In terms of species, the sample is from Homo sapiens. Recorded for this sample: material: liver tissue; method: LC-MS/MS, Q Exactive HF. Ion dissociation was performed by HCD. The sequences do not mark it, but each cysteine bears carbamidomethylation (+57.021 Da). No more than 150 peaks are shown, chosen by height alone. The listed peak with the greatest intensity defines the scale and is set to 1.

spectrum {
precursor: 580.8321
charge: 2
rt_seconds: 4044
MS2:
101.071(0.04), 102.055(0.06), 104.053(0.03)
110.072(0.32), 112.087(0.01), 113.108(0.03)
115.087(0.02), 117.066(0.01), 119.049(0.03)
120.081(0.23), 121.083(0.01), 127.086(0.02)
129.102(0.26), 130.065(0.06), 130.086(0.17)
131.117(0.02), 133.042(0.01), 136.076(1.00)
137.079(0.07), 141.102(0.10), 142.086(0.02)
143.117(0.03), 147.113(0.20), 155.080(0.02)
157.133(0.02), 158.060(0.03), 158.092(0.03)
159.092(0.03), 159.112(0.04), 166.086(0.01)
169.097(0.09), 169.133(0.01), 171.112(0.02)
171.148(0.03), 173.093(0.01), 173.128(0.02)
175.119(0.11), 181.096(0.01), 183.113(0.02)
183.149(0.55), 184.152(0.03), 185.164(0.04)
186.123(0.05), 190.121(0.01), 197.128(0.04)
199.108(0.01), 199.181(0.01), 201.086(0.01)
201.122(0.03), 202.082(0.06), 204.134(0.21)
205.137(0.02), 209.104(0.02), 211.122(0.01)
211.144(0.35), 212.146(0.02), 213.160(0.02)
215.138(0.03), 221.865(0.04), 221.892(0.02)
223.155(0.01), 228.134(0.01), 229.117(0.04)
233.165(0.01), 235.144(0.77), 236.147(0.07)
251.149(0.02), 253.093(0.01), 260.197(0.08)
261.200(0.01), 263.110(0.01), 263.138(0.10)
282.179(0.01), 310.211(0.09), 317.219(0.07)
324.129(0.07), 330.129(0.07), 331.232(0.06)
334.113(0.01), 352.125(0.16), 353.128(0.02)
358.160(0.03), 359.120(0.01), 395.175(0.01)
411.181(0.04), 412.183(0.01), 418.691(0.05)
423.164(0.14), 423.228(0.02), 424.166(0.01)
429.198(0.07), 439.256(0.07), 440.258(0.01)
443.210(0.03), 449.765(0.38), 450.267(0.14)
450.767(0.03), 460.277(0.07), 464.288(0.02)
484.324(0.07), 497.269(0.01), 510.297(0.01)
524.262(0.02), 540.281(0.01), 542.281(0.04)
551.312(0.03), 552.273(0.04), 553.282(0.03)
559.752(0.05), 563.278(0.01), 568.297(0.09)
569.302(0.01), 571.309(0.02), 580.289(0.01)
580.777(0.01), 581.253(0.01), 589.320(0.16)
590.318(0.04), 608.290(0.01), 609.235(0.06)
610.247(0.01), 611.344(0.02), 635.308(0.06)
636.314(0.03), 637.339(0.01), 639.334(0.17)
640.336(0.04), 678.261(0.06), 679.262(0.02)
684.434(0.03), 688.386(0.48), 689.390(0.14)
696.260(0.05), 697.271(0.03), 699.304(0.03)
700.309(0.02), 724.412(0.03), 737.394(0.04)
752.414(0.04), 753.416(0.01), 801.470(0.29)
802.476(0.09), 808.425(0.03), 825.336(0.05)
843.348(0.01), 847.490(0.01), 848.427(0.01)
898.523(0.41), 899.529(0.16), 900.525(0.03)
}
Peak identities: 147.113 y1, 260.197 y2, 331.232 y3, 460.277 y4, 589.320 y5, 688.386 y6, 801.470 y7, 898.523 y8, 449.765 y8(2+), 263.138 b2, 129.102 y1-H2O, 130.086 y1-NH3, 571.309 y5-H2O, 235.144 a2, 169.133 int. VP-CO, 173.093 int. EA-CO, 183.149 int. PL-CO, 185.164 int. LV-CO, 197.128 int. VP, 201.086 int. EA, 201.122 int. VE-CO, 211.144 int. PL, 213.160 int. LV, 229.117 int. VE, 310.211 int. VPL, 330.129 int. EEA, 358.160 int. VEE, 429.198 int. VEEA, 439.256 int. PLVE, 443.210 int. EEAL, 568.297 int. PLVEE, 639.334 int. PLVEEA, 102.055 imm. E, 136.076 imm. Y, 137.079 imm. Y 13C, 184.152 int. PL-CO 13C, 212.146 int. PL 13C, 236.147 a2 13C, 261.200 y2 13C, 440.258 int. PLVE 13C, 450.267 y8(2+) 13C, 450.767 y8(2+) 13C2, 569.302 int. PLVEE 13C, 590.318 y5 13C, 640.336 int. PLVEEA 13C, 689.390 y6 13C, 802.476 y7 13C, 899.529 y8 13C, 900.525 y8 13C2
First choice: YVPLVEEALK (confidence 99%)
Elemental formula: C55H89N11O16
Explained intensity: 65%
Bond coverage: 8 of 9
Protein match: Acyl-CoA synthetase short-chain family member 3, mitochondrial (ACSS3, Q9H6R3)
Residues: 234-243